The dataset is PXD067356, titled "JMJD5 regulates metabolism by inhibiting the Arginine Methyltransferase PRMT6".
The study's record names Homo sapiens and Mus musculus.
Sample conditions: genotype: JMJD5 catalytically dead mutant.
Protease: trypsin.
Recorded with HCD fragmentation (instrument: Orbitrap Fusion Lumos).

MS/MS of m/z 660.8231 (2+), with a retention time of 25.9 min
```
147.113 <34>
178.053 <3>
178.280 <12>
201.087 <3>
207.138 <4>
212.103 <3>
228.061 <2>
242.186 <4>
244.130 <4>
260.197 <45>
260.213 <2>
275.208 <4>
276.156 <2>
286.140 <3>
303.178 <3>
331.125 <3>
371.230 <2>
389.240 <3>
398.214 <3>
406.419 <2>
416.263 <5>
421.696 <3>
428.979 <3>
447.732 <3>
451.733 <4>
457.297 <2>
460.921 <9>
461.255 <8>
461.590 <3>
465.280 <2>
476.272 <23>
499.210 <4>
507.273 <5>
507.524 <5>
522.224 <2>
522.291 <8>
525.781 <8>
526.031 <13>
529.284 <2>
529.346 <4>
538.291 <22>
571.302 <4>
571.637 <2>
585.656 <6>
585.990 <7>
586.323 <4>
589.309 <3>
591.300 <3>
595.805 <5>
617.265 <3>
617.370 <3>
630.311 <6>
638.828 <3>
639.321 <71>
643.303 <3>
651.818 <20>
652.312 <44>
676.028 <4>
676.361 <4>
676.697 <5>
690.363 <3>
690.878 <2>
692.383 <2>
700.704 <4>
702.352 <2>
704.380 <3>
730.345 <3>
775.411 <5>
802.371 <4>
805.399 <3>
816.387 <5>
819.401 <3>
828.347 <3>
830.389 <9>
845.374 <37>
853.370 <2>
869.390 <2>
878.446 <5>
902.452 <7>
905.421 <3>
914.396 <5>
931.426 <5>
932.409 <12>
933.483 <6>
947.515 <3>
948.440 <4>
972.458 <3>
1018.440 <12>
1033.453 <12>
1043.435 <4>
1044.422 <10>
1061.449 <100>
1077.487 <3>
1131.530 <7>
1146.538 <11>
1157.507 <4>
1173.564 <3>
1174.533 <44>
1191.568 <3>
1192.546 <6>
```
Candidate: [+43.0058]-SDQSRLDSELK
Conf.: 90%
Mods: carbamylation on the N-terminus
Precursor error: -0.1 ppm
Explained intensity: 56%
Bond coverage: 9 of 10
Protein match: Keratin, type II cytoskeletal 1 (KRT1, P04264)
Position in protein: 247-257
Observed mass: 1319.632 Da
Order not fixed by the main ion series: S4-R5
Interpreted peaks:
y1: 147.113
b2-H2O: 228.061
y2-H2O: 242.186
y2: 260.197
int(DQS): 331.125
y3-H2O: 371.230
y3: 389.240
y4: 476.272
b9-H2O²⁺: 522.224
y9-H2O²⁺: 529.284
y9²⁺: 538.291
y5: 591.300
y10²⁺: 595.805
b5: 617.265
p-H2O²⁺: 651.818
p-NH3²⁺: 652.312
a6: 702.352
y6: 704.380
b6: 730.345
b7-NH3: 828.347
b7: 845.374
b8-H2O: 914.396
b8: 932.409
y8: 947.515
a9: 1033.453
b9-H2O: 1043.435
b9-NH3: 1044.422
b9: 1061.449
a10: 1146.538
b10-NH3: 1157.507
y10-NH3: 1173.564
b10: 1174.533